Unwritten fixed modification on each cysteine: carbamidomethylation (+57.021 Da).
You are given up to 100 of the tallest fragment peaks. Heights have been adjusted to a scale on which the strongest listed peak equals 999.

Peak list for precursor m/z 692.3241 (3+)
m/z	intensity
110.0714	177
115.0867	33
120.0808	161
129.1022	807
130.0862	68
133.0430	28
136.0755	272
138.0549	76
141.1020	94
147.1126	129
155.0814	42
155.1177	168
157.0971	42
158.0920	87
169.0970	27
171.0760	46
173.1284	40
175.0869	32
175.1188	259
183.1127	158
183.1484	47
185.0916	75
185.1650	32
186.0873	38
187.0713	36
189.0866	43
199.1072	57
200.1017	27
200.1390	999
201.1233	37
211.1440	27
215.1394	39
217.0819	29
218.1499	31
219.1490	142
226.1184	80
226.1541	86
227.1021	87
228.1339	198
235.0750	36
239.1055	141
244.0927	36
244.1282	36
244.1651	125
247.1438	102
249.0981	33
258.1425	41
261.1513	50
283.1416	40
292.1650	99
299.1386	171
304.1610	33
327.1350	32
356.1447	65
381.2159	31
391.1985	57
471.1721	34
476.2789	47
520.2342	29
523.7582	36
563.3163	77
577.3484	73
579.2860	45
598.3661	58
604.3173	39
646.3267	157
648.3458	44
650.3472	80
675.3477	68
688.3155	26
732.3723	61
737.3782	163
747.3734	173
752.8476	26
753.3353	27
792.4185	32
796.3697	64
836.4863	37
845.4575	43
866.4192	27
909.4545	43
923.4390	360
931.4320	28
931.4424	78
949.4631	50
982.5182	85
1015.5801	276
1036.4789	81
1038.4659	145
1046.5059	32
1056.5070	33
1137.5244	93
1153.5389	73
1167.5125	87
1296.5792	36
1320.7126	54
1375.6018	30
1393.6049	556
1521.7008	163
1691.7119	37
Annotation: 136.0755: imm(Y); 158.0920: y(1)-17; 175.1188: y(1); 200.1390: a(2); 228.1339: b(2); 356.1447: PEE internal; 391.1985: b(3); 471.1721: PEEN(deam) internal; 476.2789: y(4); 563.3163: y(5); 650.3472: y(6); 737.3782: y(7); 752.8476: y(14)-17(2+); 866.4192: y(8); 923.4390: y(9); 1038.4659: y(10); 1167.5125: y(11); 1375.6018: y(13)-18; 1393.6049: y(13); 1521.7008: y(14)
First choice: NIYYKPEEN(deam)GESSSSLTR - very strong
Monoisotopic mass: 2073.9491 Da | Precursor error: +0.7 ppm | Share of listed intensity explained: 38% | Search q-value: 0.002 | Taxon: Spodoptera frugiperda | Residues the ladder does not order: N1-I2, P6-E7, S15-T17

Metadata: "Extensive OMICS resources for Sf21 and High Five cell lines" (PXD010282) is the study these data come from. Species listed for the study: Spodoptera frugiperda and Trichoplusia ni. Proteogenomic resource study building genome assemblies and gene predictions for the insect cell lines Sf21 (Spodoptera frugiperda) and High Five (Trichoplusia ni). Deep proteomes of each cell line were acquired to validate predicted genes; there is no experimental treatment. The sample: strain: Sf21; material: cells; extract: tryptic peptides, high pH reversed-phase prefractionated; method: MaxQuant Andromeda peak list, HCD FTMS. Protein cleavage by trypsin. Fragment peaks have been charge-reduced to 1+ wherever their charge could be determined.